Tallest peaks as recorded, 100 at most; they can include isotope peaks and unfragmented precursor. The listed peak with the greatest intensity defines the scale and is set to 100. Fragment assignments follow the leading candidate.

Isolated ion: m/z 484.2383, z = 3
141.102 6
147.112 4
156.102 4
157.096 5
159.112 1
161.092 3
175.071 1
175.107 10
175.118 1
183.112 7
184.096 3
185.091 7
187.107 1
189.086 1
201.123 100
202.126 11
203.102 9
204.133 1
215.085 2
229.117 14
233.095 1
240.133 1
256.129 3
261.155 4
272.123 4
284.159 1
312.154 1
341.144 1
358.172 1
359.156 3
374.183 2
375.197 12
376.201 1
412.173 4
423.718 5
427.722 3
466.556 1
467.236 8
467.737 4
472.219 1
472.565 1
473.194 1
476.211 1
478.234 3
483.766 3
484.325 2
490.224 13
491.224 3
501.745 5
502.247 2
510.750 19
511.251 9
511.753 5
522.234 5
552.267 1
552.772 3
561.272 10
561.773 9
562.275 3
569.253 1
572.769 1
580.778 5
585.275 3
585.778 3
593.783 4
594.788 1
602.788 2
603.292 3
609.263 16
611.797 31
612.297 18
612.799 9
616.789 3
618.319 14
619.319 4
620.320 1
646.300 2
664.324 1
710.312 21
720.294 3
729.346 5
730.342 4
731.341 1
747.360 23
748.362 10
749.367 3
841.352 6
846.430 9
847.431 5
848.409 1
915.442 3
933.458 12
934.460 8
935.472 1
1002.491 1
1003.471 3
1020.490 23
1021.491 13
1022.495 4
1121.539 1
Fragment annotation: 147.112 y1, 204.133 y2, 261.155 y3, 375.197 y4, 490.224 y5, 618.319 y6, 747.360 y7, 374.183 y7++, 846.430 y8, 423.718 y8++, 933.458 y9, 467.236 y9++, 1020.490 y10, 510.750 y10++, 1121.539 y11, 561.272 y11++, 611.797 y12++, 229.117 b2, 187.107 y2-NH3, 358.172 y4-NH3, 473.194 y5-NH3, 729.346 y7-H2O, 915.442 y9-H2O, 1002.491 y10-H2O, 1003.471 y10-NH3, 501.745 y10-H2O++, 552.267 y11-H2O++, 602.788 y12-H2O++, 312.154 b3-H2O, 201.123 a2, 478.234 prec-H2O+++, 161.092 TS-CO internal, 175.071 SS internal, 175.107 TT-CO internal, 185.091 TT-H2O internal, 189.086 TS internal, 203.102 TT internal, 202.126 a2 isotope, 376.201 y4 isotope, 467.737 y9++ isotope, 491.224 y5 isotope, 502.247 y10-H2O++ isotope, 511.251 y10++ isotope, 511.753 y10++ 2nd isotope, 561.773 y11++ isotope, 562.275 y11++ 2nd isotope, 603.292 y12-H2O++ isotope, 612.297 y12++ isotope, 612.799 y12++ 2nd isotope, 619.319 y6 isotope, 620.320 y6 2nd isotope, 748.362 y7 isotope, 749.367 y7 2nd isotope, 847.431 y8 isotope, 934.460 y9 isotope, 1021.491 y10 isotope, 1022.495 y10 2nd isotope
Peptide call: DLTTSSVEKDNGGK (99%)
PTMs: none | Monoisotopic mass: 1449.6947 Da | Precursor error: -1.1 ppm | Matched intensity: 77% | Species: Rattus norvegicus | Measured neutral mass: 1449.693 Da

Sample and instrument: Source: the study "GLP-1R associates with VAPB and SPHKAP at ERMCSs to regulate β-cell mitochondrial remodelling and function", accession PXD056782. Species of origin: Rattus norvegicus. The sample: material: beta cell line (insulinoma cells); extract: anti-FLAG co-immunoprecipitate, on-bead tryptic digest. The protein sample was treated with trypsin for digestion. Recorded with HCD fragmentation (instrument: Q Exactive).